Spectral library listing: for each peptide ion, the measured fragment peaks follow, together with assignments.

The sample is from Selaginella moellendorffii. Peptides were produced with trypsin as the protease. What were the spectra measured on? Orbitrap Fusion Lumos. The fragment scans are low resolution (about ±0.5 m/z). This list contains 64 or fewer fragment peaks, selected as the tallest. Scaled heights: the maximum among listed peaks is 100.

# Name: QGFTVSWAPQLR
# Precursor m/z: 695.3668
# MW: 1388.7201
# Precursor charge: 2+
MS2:
x=399.29 y=6
x=436.32 y=6
x=498.42 y=12
x=513.49 y=35 [y4]
x=514.51 y=5 [y4 M+1]
x=515.43 y=5 [b5-H2O]
x=516.43 y=8 [b5-NH3]
x=584.50 y=24 [y5]
x=585.43 y=11 [y5 M+1]
x=590.57 y=6
x=594.00 y=12
x=599.51 y=18
x=602.67 y=7
x=603.51 y=5
x=619.60 y=6
x=620.44 y=6
x=624.35 y=5
x=661.49 y=8
x=662.56 y=5
x=663.83 y=5
x=671.70 y=5
x=672.79 y=8
x=677.84 y=16
x=678.53 y=9
x=679.42 y=6
x=682.90 y=12
x=683.97 y=7
x=685.40 y=5
x=686.71 y=100 [prec-H2O 2+]
x=687.69 y=5
x=712.53 y=12
x=717.92 y=5
x=718.71 y=5
x=770.65 y=20 [y6]
x=771.65 y=11 [y6 M+1]
x=774.67 y=5
x=788.60 y=6 [b7-H2O]
x=789.49 y=5
x=792.50 y=11
x=806.81 y=9
x=811.43 y=9
x=812.28 y=6
x=822.14 y=10
x=854.72 y=5
x=857.75 y=47 [y7]
x=858.68 y=17 [y7 M+1]
x=859.63 y=11
x=860.61 y=11
x=861.66 y=5
x=875.66 y=14
x=877.57 y=9 [b8]
x=884.99 y=20
x=885.85 y=13
x=919.89 y=8
x=920.88 y=6
x=928.90 y=17
x=955.69 y=7
x=956.78 y=14 [y8]
x=957.72 y=5
x=969.11 y=5
x=976.66 y=14
x=1057.81 y=11 [y9]
x=1105.72 y=5
x=1187.79 y=6
Reliability: near certain, 99%